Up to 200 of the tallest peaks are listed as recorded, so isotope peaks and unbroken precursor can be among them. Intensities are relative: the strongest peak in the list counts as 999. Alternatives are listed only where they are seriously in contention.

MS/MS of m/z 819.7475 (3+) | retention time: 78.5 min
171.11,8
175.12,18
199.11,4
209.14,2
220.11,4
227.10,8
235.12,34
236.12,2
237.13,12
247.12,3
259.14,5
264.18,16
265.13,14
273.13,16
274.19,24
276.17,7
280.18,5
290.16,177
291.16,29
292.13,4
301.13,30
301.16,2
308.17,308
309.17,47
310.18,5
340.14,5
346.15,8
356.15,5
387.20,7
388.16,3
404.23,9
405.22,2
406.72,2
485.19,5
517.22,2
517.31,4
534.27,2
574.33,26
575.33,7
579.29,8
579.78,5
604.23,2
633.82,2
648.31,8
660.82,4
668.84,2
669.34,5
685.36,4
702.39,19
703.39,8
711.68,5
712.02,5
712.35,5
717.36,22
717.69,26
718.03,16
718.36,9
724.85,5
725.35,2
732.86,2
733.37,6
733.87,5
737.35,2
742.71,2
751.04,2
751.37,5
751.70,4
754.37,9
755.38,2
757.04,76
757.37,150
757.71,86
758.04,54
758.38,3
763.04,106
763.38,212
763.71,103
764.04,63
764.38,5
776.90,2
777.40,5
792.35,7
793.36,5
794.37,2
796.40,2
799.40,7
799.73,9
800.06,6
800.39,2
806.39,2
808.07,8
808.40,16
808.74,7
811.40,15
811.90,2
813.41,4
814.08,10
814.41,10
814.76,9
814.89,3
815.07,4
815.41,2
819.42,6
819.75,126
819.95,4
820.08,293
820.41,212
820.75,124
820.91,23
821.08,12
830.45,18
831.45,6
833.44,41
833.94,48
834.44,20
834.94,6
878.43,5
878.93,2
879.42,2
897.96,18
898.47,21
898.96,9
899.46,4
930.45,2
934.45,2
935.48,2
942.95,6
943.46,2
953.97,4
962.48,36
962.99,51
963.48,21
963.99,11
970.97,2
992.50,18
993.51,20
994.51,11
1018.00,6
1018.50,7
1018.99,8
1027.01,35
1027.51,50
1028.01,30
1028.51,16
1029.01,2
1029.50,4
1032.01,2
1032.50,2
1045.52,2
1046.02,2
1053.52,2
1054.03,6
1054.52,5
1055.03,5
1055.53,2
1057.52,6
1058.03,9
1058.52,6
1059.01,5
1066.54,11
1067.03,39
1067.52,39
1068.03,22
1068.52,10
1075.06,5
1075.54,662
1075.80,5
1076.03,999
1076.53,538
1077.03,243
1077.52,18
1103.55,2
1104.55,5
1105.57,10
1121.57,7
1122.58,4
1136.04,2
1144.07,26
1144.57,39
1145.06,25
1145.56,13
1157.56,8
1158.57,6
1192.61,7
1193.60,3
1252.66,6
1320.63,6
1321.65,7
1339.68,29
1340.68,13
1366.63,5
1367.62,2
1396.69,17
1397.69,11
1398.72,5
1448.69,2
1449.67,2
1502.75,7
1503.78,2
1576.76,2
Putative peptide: AVHPEEELRGFAQYQQGIQTR
Reliability: 0.99
Elemental formula: C107H165N33O34; Monoisotopic mass: 2456.2197 Da; Precursor error: +0.4 ppm; Explained intensity: 85%; Protein's organism: Nematostella vectensis
Annotated peaks: 171.11 -> b2 | 175.12 -> y1 | 199.11 -> internal-PE-CO | 209.14 -> internal-VH-CO | 227.10 -> internal-PE | 235.12 -> internal-HP | 236.12 -> internal-HP iso1 | 237.13 -> internal-VH | 259.14 -> y2-NH3 | 276.17 -> y2 | 280.18 -> a3 | 290.16 -> b3-H2O | 291.16 -> b3-H2O iso1 | 292.13 -> internal-QY | 308.17 -> b3 | 309.17 -> b3 iso1 | 310.18 -> b3 iso2 | 356.15 -> internal-PEE | 387.20 -> y3-NH3 | 404.23 -> y3 | 406.72 -> y7-H2O²⁺ | 485.19 -> internal-PEEE | 517.31 -> y4 | 534.27 -> b5 | 574.33 -> y5 | 575.33 -> y5 iso1 | 668.84 -> b12²⁺ | 685.36 -> y6-NH3 | 702.39 -> y6 | 703.39 -> y6 iso1 | 717.36 -> y18³⁺ | 717.69 -> y18³⁺ iso1 | 718.03 -> y18³⁺ iso2 | 718.36 -> y18³⁺ iso3 | 732.86 -> b13²⁺ | 754.37 -> internal-PEEELR | 755.38 -> internal-PEEELR iso1 | 763.04 -> y19³⁺ | 763.38 -> y19³⁺ iso1 | 763.71 -> y19³⁺ iso2 | 764.04 -> y19³⁺ iso3 | 776.90 -> y13²⁺ | 792.35 -> b7 | 793.36 -> b7 iso1 | 813.41 -> y7-NH3 | 814.08 -> parent-NH3³⁺ | 814.41 -> parent-NH3³⁺ iso1 | 819.75 -> parent³⁺ | 820.08 -> parent³⁺ iso1 | 820.41 -> parent³⁺ iso2 | 820.75 -> parent³⁺ iso3 | 830.45 -> y7 | 831.45 -> y7 iso1 | 833.44 -> y14²⁺ | 833.94 -> y14²⁺ iso1 | 834.44 -> y14²⁺ iso2 | 834.94 -> y14²⁺ iso3 | 878.43 -> b15²⁺ | 878.93 -> b15²⁺ iso1 | 897.96 -> y15²⁺ | 898.47 -> y15²⁺ iso1 | 898.96 -> y15²⁺ iso2 | 953.97 -> y16-NH3²⁺ | 962.48 -> y16²⁺ | 962.99 -> y16²⁺ iso1 | 963.48 -> y16²⁺ iso2 | 963.99 -> y16²⁺ iso3 | 970.97 -> b17²⁺ | 993.51 -> y8 | 994.51 -> y8 iso1 | 1018.00 -> y17-H2O²⁺ | 1018.50 -> y17-H2O²⁺ iso1 | 1027.01 -> y17²⁺ | 1027.51 -> b18²⁺ | 1028.01 -> b18²⁺ iso1 | 1028.51 -> b18²⁺ iso2 | 1029.01 -> b18²⁺ iso3 | 1066.54 -> y18-H2O²⁺ | 1067.03 -> y18-NH3²⁺ | 1067.52 -> y18-NH3²⁺ iso1 | 1068.03 -> y18-NH3²⁺ iso2 | 1068.52 -> y18-NH3²⁺ iso3 | 1075.54 -> y18²⁺ | 1076.03 -> y18²⁺ iso1 | 1076.53 -> y18²⁺ iso2 | 1077.03 -> y18²⁺ iso3 | 1103.55 -> y9-H2O | 1104.55 -> y9-NH3 | 1121.57 -> y9 | 1122.58 -> y9 iso1 | 1144.07 -> y19²⁺ | 1144.57 -> y19²⁺ iso1 | 1145.06 -> y19²⁺ iso2 | 1145.56 -> y19²⁺ iso3 | 1192.61 -> y10 | 1193.60 -> y10 iso1 | 1321.65 -> y11-H2O | 1339.68 -> y11 | 1340.68 -> y11 iso1 | 1396.69 -> y12 | 1397.69 -> y12 iso1

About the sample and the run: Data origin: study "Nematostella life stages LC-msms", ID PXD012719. Sample species: Nematostella vectensis. The enzyme used for digestion was trypsin. MS instrument: Q Exactive | fragmentation: HCD.